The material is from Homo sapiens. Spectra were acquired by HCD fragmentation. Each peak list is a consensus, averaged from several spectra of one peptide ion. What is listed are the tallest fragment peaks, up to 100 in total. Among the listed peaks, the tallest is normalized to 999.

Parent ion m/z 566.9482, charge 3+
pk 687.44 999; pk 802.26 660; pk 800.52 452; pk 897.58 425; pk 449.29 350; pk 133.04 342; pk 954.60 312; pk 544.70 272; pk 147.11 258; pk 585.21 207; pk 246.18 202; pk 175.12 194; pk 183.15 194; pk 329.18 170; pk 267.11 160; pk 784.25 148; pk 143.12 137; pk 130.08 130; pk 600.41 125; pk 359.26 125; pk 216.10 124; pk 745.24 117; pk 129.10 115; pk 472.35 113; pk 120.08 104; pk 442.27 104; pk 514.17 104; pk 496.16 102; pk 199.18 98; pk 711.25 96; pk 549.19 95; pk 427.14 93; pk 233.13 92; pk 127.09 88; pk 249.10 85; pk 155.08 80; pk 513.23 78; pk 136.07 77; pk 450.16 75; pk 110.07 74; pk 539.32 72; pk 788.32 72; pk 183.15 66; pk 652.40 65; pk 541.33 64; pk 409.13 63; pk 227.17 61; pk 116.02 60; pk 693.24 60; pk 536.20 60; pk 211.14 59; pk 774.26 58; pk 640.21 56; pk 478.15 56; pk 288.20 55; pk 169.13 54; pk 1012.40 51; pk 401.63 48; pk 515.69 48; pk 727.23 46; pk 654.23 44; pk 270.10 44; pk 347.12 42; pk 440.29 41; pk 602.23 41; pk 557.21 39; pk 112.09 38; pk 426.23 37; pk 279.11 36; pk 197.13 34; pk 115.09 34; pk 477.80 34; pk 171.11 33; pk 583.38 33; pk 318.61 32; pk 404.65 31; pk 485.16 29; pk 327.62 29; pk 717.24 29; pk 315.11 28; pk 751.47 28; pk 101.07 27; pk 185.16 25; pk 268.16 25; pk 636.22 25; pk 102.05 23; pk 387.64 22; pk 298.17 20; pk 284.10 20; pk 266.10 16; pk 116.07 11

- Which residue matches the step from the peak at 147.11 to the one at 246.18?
  For a gap of 99.07, the match is valine (V), with residue mass 99.07.

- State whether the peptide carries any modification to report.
  Yes. Modification entry: carbamidomethylation on C3 and carbamidomethylation on C6.

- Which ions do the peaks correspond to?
    147.11 y1+ +K
  246.18 y2+ +V
  359.26 y3+ +L
  472.35 y4+ +I
  600.41 y5+ +Q
  687.44 y6+ +S
  800.52 y7+ +L
  897.58 y8+ +P
  449.29 y8++
  954.60 y9+ +G
  477.80 y9++
  267.11 b2+ +EH
  427.14 b3+ +C(cam)
  514.17 b4+ +S
  585.21 b5+ +A
  745.24 b6+ +C(cam)
  802.26 b7+ +G
  401.63 b7++
  450.16 b8++ +P
  1012.40 b9+ +L
  129.10 y1-H2O+
  130.08 y1-NH3+
  583.38 y5-NH3+
  440.29 y8-H2O++
  249.10 b2-H2O+
  409.13 b3-H2O+
  496.16 b4-H2O+
  284.10 b5-H2O++
  727.23 b6-H2O+
  784.25 b7-H2O+
  102.05 a1+
  557.21 a5+
  717.24 a6+
  774.26 a7+
  127.09 int. GP-CO
  155.08 int. GP
  183.15 int. PL-CO
  199.18 int. IL-CO
  211.14 int. PL
  216.10 int. SQ
  227.17 int. IL
  268.16 int. GPL
  298.17 int. PLS
  315.11 int. C(cam)GP
  329.18 int. LSQ
  426.23 int. PLSQ
  442.27 int. LSQI
  539.32 int. PLSQI
  652.40 int. PLSQIL
  101.07 immonium Q
  110.07 immonium H
  133.04 immonium C(cam)

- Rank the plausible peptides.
  1. EHC(cam)SAC(cam)GPLSQILVK (99%)

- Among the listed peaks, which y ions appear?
  y1, y2, y3, y4, y5, y6, y7, y8 and y9.

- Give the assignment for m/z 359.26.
  m/z 359.26, ion y3+, the last 3 residues (LVK), charge 1+.

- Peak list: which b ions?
  b2, b3, b4, b5, b6, b7, b8 and b9.